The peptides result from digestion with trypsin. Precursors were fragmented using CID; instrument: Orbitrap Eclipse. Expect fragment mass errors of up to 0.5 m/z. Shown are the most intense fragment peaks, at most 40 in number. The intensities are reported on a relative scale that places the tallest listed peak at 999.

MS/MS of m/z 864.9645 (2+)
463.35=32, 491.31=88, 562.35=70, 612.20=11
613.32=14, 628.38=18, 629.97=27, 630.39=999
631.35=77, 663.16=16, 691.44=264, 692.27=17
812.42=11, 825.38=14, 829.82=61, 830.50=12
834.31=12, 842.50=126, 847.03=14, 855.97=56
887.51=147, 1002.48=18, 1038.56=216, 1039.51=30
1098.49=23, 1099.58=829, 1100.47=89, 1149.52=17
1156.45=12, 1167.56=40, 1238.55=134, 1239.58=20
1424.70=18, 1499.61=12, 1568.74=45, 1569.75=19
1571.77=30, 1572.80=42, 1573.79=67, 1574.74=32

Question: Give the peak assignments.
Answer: 630.39 -> y6, 842.50 -> y8, 1038.56 -> y10, 1167.56 -> y11, 1238.55 -> y12, 491.31 -> b1, 562.35 -> b2, 691.44 -> b3, 887.51 -> b5, 1099.58 -> b7, 463.35 -> a1, 855.97 -> parent-H2O++, 631.35 -> y6 iso1, 692.27 -> b3 iso1, 1039.51 -> y10 iso1, 1100.47 -> b7 iso1, 1239.58 -> y12 iso1

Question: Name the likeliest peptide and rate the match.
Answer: [TMTpro]-WAEPVPDGPTVTR
Estimated confidence: 99%

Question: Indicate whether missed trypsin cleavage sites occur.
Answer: No missed sites.

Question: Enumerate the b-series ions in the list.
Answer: b1, b2, b3, b5 and b7.

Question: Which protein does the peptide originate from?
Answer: N-carbamoylputrescine amidase / Omega amidase (Nit2-like protein) (KY5_6701, A0A291QJ17), residues 62 to 74.